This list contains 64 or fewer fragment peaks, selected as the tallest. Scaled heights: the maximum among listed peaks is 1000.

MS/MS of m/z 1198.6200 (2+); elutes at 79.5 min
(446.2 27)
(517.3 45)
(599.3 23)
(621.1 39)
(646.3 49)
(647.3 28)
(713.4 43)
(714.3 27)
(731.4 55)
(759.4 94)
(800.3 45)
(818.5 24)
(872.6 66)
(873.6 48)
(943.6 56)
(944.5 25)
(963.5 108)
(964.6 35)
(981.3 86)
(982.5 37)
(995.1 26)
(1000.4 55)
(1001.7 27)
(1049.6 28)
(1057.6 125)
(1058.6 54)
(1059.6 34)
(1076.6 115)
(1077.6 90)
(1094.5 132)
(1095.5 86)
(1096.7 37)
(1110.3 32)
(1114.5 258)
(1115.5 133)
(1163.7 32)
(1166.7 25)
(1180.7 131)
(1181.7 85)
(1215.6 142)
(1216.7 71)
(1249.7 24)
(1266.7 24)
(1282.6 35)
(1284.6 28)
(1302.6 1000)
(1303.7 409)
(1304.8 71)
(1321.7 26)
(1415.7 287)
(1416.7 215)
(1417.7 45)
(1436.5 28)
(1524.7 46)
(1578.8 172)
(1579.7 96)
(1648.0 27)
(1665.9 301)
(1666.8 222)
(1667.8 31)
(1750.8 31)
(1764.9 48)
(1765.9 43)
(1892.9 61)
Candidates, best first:
- FGLADQVSYISTGGGALLEAIEGK (firm)
Mods: none
Calculated mass: 2395.2271 Da
Error: -0.7 ppm
Matched intensity: 85%
Neutral mass: 2395.225 Da
Order taken from the database: F1-D5, I21-K24
Assigned peaks: 446.2 is y_4; 517.3 is y_5; 646.3 is y_6; 713.4 is b_7-18; 731.4 is b_7; 759.4 is y_7; 800.3 is b_8-18; 872.6 is y_8; 873.6 is y_8 iso1; 943.6 is y_9; 944.5 is y_9 iso1; 963.5 is b_9-18; 964.6 is b_9-18 iso1; 981.3 is b_9; 1000.4 is y_10; 1057.6 is y_11; 1058.6 is y_11 iso1; 1076.6 is b_10-18; 1094.5 is b_10; 1095.5 is b_10 iso1; 1114.5 is y_12; 1115.5 is y_12 iso1; 1163.7 is b_11-18; 1215.6 is y_13; 1216.7 is y_13 iso1; 1282.6 is b_12; 1284.6 is y_14-18; 1302.6 is y_14; 1303.7 is y_14 iso1; 1321.7 is b_13-18; 1415.7 is y_15; 1416.7 is y_15 iso1; 1436.5 is b_15-17; 1524.7 is b_16; 1578.8 is y_16; 1579.7 is y_16 iso1; 1665.9 is y_17; 1666.8 is y_17 iso1; 1750.8 is b_18; 1764.9 is y_18; 1765.9 is y_18 iso1; 1892.9 is y_19

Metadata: The proteins had been digested by trypsin. These are CID spectra acquired on LTQ Orbitrap Velos. Low-resolution MS/MS; allow 0.5 m/z on fragment masses.